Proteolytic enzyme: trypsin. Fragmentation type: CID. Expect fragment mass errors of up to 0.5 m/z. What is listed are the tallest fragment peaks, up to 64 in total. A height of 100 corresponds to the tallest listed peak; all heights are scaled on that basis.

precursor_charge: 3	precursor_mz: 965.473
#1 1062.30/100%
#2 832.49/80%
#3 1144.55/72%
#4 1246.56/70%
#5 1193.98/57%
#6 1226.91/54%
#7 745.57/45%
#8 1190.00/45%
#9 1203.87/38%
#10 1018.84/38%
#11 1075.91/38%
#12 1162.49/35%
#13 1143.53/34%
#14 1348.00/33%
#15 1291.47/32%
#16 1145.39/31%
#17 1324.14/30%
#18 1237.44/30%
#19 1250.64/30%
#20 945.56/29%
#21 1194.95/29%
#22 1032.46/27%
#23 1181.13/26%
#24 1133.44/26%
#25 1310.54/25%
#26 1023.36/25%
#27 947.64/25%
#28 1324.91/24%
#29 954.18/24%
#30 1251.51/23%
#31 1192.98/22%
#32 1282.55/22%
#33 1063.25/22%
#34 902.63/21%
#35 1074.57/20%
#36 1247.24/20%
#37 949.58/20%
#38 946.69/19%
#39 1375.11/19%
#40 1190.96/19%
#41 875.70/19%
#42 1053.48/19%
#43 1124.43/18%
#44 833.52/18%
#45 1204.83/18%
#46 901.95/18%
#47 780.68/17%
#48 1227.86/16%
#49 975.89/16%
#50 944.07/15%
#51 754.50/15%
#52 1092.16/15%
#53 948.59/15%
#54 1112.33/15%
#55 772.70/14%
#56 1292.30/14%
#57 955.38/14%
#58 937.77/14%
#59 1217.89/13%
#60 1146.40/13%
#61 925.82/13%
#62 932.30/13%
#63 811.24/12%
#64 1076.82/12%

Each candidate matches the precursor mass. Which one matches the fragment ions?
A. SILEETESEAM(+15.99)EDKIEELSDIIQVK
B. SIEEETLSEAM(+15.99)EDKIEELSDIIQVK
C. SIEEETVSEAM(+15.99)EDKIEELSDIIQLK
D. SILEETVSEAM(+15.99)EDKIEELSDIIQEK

Candidate D, SILEETVSEAM(+15.99)EDKIEELSDIIQEK. b and y ions with a match: 9 for A, 6 for B, 6 for C and 22 for D.

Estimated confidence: 0.99
Assigned peaks: [(745.57, "y_6"), (754.50, "b_7-H2O"), (780.68, "y_13²⁺"), (832.49, "y_7"), (833.52, "y_7 13C"), (945.56, "y_8"), (946.69, "y_8 13C"), (954.18, "y_16²⁺"), (1018.84, "y_17²⁺"), (1062.30, "y_18²⁺"), (1074.57, "y_9"), (1075.91, "b_19²⁺"), (1133.44, "b_20²⁺"), (1162.49, "y_20²⁺"), (1190.00, "b_21²⁺"), (1203.87, "y_10"), (1204.83, "y_10 13C"), (1226.91, "y_21²⁺"), (1246.56, "b_22²⁺"), (1291.47, "y_22²⁺"), (1310.54, "b_23²⁺"), (1348.00, "y_23²⁺")]